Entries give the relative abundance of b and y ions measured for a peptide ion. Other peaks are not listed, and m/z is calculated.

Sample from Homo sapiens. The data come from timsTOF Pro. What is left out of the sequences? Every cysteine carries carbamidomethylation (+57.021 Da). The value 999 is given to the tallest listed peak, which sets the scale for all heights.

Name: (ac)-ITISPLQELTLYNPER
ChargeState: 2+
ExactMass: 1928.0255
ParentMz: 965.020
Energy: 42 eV
mzs: [257.15, 370.23, 401.21, 457.27, 515.26, 554.32, 667.40, 678.32, 791.40, 795.46, 892.45, 924.50, 1005.54, 1037.59, 1134.58, 1138.64, 1251.72, 1262.64, 1472.77]
intensities: [345, 598, 439, 999, 588, 532, 383, 868, 532, 448, 252, 486, 196, 308, 261, 710, 373, 93, 233]
annotation: ["b2", "b3", "y3", "b4", "y4", "b5", "b6", "y5", "y6", "b7", "y7", "b8", "y8", "b9", "y9", "b10", "b11", "y10", "y12"]

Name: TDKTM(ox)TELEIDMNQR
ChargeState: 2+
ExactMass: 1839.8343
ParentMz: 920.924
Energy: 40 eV
mzs: [303.18, 345.18, 417.22, 446.22, 548.26, 593.26, 663.29, 694.31, 776.37, 823.35, 905.41, 936.43, 1018.50, 1147.54, 1248.59, 1293.59]
intensities: [658, 516, 79, 222, 999, 444, 87, 444, 460, 333, 246, 523, 79, 119, 460, 230]
annotation: ["y2", "b3", "y3", "b4", "y4", "b5", "y5", "b6", "y6", "b7", "y7", "b8", "y8", "y9", "y10", "b11"]

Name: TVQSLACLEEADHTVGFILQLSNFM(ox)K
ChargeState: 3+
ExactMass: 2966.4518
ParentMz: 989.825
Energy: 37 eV
mzs: [329.18, 441.22, 498.76, 529.30, 555.26, 600.34, 642.29, 856.40, 883.43, 883.45, 929.94, 983.49, 986.48, 996.52, 1002.49, 1104.55, 1184.57, 1207.11, 1220.09, 1276.63, 1320.15, 1384.18]
intensities: [999, 121, 702, 538, 263, 329, 417, 549, 296, 241, 384, 252, 615, 241, 724, 823, 296, 274, 659, 329, 121, 680]
annotation: ["b3", "y3", "y8²⁺", "b5", "y4", "b6", "y5", "b16²⁺", "y7", "y15²⁺", "b17²⁺", "y17²⁺", "b18²⁺", "y8", "b9", "y19²⁺", "y20²⁺", "b22²⁺", "y21²⁺", "y22²⁺", "y23²⁺", "y24²⁺"]

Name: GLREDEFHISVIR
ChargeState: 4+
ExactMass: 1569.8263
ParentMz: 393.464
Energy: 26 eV
mzs: [288.20, 327.21, 362.73, 474.30, 549.27, 571.28, 587.39, 700.33, 724.45, 984.45]
intensities: [644, 504, 878, 999, 625, 560, 458, 271, 495, 196]
annotation: ["y2", "b3", "y6²⁺", "y4", "b9²⁺", "b5", "y5", "b6", "y6", "b8"]

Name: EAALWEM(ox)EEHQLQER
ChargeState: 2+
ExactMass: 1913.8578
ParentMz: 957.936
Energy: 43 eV
mzs: [272.12, 304.16, 432.22, 545.30, 571.29, 673.36, 700.33, 810.42, 1242.51, 1344.58, 1483.65]
intensities: [999, 768, 876, 799, 707, 738, 938, 738, 446, 400, 169]
annotation: ["b3", "y2", "y3", "y4", "b5", "y5", "b6", "y6", "b10", "y10", "b12"]

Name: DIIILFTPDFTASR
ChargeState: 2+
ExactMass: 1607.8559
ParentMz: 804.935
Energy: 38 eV
mzs: [342.20, 434.24, 455.29, 568.37, 581.30, 715.44, 793.38, 894.43, 1028.57, 1041.50, 1267.67]
intensities: [999, 463, 484, 294, 284, 515, 725, 410, 273, 515, 116]
annotation: ["b3", "y4", "b4", "b5", "y5", "b6", "y7", "y8", "b9", "y9", "y11"]

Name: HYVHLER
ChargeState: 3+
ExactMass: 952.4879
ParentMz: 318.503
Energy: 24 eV
mzs: [277.66, 301.13, 304.16, 327.19, 400.20, 417.25, 554.30, 653.37]
intensities: [619, 999, 442, 628, 433, 875, 937, 398]
annotation: ["y4²⁺", "b2", "y2", "y5²⁺", "b3", "y3", "y4", "y5"]

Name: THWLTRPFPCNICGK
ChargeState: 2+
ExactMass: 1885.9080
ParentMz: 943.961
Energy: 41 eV
mzs: [364.16, 425.19, 477.25, 538.28, 751.32, 795.43, 848.38, 1039.55, 1092.50, 1248.60, 1349.65, 1523.76]
intensities: [999, 470, 259, 482, 599, 364, 423, 494, 552, 529, 447, 306]
annotation: ["y3", "b3", "y4", "b4", "y6", "b6", "y7", "b8", "y9", "y10", "y11", "b12"]

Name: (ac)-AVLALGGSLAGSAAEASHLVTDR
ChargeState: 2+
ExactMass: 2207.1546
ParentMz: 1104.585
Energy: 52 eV
mzs: [326.21, 391.19, 397.24, 490.26, 510.33, 567.35, 603.35, 624.37, 711.40, 740.40, 824.49, 827.44, 895.52, 898.47, 1039.58, 1310.70, 1313.64, 1384.68]
intensities: [423, 450, 729, 477, 585, 234, 90, 99, 414, 999, 369, 333, 459, 612, 414, 720, 846, 117]
annotation: ["b3", "y3", "b4", "y4", "b5", "b6", "y5", "b7", "b8", "y6", "b9", "y7", "b10", "y8", "b12", "b15", "y13", "y14"]

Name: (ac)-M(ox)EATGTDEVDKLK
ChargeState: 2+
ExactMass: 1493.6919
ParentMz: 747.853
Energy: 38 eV
mzs: [260.20, 319.10, 388.29, 390.13, 491.18, 503.32, 602.39, 731.43, 846.46, 947.50, 1004.53, 1105.57, 1176.61, 1305.65]
intensities: [322, 271, 508, 999, 406, 398, 245, 254, 93, 347, 660, 372, 440, 195]
annotation: ["y2", "b2", "y3", "b3", "b4", "y4", "y5", "y6", "y7", "y8", "y9", "y10", "y11", "y12"]

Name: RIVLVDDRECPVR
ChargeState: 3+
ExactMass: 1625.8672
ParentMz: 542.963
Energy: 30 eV
mzs: [241.68, 270.19, 274.19, 369.26, 371.24, 408.71, 466.22, 482.34, 523.74, 531.27, 548.81, 573.27, 581.41, 628.82, 629.81, 660.31, 677.35, 679.35, 696.44, 726.89, 735.89, 811.47, 816.41]
intensities: [220, 76, 53, 94, 220, 375, 999, 215, 20, 150, 127, 72, 176, 142, 133, 101, 94, 410, 648, 181, 232, 105, 20]
annotation: ["b4²⁺", "b2", "y2", "b3", "y3", "y6²⁺", "y7²⁺", "b4", "y8²⁺", "y4", "b9²⁺", "y9²⁺", "b5", "b10²⁺", "y10²⁺", "y5", "b11²⁺", "y11²⁺", "b6", "b12²⁺", "y12²⁺", "b7", "y6"]

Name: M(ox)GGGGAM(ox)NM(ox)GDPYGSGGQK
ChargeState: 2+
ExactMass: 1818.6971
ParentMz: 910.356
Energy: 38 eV
mzs: [275.17, 319.11, 332.19, 376.13, 389.21, 447.17, 476.25, 533.27, 594.20, 696.33, 708.24, 793.38, 855.28, 908.41, 912.30, 965.43, 1027.33, 1112.47, 1226.51, 1373.55, 1431.50, 1558.63]
intensities: [331, 260, 232, 213, 379, 294, 417, 459, 218, 218, 246, 999, 180, 355, 246, 284, 279, 137, 260, 223, 189, 175]
annotation: ["y2", "b4", "y3", "b5", "y4", "b6", "y5", "y6", "b7", "y7", "b8", "y8", "b9", "y9", "b10", "y10", "b11", "y11", "y12", "y13", "b15", "y16"]

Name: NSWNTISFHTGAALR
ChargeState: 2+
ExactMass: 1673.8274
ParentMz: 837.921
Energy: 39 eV
mzs: [359.24, 388.16, 487.30, 502.20, 588.35, 603.25, 716.34, 725.41, 872.47, 959.51, 1072.59, 1087.50, 1173.64, 1287.68]
intensities: [916, 888, 999, 874, 819, 846, 555, 624, 513, 860, 291, 555, 694, 166]
annotation: ["y3", "b3", "y5", "b4", "y6", "b5", "b6", "y7", "y8", "y9", "y10", "b9", "y11", "y12"]